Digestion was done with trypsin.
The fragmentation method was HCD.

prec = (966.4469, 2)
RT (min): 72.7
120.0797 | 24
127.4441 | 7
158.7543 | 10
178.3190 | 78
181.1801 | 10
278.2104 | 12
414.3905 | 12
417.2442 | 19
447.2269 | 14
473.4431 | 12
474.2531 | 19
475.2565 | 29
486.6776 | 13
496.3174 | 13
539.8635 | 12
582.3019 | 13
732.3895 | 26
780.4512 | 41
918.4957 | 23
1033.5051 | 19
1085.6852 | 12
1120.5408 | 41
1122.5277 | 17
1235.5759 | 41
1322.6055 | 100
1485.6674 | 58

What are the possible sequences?
LGFEYSDSDSVDTVELR
Certainty: 99%

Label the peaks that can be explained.
m/z 1322.6055: y12
m/z 1485.6674: y13
m/z 1120.5408: y10
m/z 1235.5759: y11
m/z 732.3895: y6
m/z 120.0797: F immonium
m/z 918.4957: y8
m/z 1033.5051: y9
m/z 417.2442: y3
m/z 447.2269: b4

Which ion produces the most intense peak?
The ion y12 accounts for m/z 1322.6055: the last 12 residues (SDSDSVDTVELR), charge 1+.